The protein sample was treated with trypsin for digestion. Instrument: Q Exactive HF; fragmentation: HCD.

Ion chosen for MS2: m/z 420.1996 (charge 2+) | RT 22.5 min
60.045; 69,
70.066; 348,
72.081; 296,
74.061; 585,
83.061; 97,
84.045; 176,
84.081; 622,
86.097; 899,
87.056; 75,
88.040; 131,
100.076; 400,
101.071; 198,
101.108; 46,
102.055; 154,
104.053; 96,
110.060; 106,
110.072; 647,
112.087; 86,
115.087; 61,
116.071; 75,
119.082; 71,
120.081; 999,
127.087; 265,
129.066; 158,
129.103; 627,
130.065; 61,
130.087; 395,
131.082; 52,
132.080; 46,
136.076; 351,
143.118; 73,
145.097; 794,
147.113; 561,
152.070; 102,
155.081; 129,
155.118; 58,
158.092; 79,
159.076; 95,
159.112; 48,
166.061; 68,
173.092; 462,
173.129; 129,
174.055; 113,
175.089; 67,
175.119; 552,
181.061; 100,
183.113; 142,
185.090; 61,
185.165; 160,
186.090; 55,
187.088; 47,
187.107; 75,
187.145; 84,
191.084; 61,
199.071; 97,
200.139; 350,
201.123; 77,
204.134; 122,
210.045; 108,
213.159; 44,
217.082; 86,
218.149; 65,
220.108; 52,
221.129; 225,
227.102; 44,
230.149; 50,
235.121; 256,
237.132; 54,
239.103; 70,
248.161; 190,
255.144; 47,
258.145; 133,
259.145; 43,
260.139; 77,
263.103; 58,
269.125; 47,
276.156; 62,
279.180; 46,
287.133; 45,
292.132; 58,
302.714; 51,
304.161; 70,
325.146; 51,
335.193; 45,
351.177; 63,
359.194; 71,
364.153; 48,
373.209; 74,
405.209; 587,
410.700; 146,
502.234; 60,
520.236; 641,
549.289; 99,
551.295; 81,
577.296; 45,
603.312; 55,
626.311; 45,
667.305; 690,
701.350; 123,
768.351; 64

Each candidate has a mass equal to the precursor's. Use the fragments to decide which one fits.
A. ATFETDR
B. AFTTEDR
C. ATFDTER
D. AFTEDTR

Select C (ATFDTER). How many b and y ions match? 5 for A, 3 for B, 7 for C and 3 for D.

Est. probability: 0.99
What each peak is:
y1: 175.119
y2: 304.161
y3: 405.209
y4: 520.236
y5: 667.305
y6: 768.351
b2: 173.092
y1-NH3: 158.092
y2-NH3: 287.133
b2-H2O: 155.081
a2: 145.097
internal TFD: 364.153
T immonium: 74.061
E-H2O immonium: 84.045
D immonium: 88.040
E immonium: 102.055
R-NH3 immonium: 112.087
F immonium: 120.081